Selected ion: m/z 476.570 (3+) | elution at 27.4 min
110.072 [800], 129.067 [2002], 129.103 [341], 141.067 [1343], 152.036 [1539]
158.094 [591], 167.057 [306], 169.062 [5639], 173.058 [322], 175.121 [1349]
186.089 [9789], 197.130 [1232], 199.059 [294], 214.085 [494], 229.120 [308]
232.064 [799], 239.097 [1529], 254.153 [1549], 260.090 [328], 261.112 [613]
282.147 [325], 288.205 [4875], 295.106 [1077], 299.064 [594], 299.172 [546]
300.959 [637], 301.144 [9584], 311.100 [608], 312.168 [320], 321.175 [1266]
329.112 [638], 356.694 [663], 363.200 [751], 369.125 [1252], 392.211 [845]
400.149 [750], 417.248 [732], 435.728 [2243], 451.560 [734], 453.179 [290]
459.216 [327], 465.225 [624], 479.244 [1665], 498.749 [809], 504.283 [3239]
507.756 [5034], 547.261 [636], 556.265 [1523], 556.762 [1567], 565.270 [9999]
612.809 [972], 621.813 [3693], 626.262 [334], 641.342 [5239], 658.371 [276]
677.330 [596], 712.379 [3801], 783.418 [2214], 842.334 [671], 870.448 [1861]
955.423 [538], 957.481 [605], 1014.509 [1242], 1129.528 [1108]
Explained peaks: y1 +R = 175.121, y2 +I = 288.205, y3 +E = 417.248, y4 +S = 504.283, y5 +H = 641.342, y5²⁺ = 321.175, y6 +A = 712.379, y6²⁺ = 356.694, y7 +A = 783.418, y7²⁺ = 392.211, y8 +S = 870.448, y8²⁺ = 435.728, y9 +S = 957.481, y9²⁺ = 479.244, y10 +G = 1014.509, y10²⁺ = 507.756, y11 +N[Deamidated] = 1129.528, y11²⁺ = 565.270, y12²⁺ +L = 621.813, b2 +GQ = 186.089, b3 +L = 299.172, y5-H2O²⁺ = 312.168, y10-H2O²⁺ = 498.749, y11-H2O²⁺ = 556.265, y11-NH3²⁺ = 556.762, y12-H2O²⁺ = 612.809, y13-NH3²⁺ = 677.330, b2-NH3 = 169.062, b3-NH3 = 282.147, a2 = 158.094, internal N[Deamidated]G = 173.058, internal LN[Deamidated] = 229.120, internal N[Deamidated]GS = 260.090, immonium H = 110.072
Candidate sequences:
1) GQLN[Deamidated]GSSAAHSEIR - 99%
Modified residues: deamidation on N4
Chemical formula: C57H94N20O23
Monoisotopic mass: 1426.6801 Da
Taxon: Homo sapiens
Order taken from the database: G1-Q2

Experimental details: Organism of origin: Homo sapiens. How were the ions fragmented? By HCD.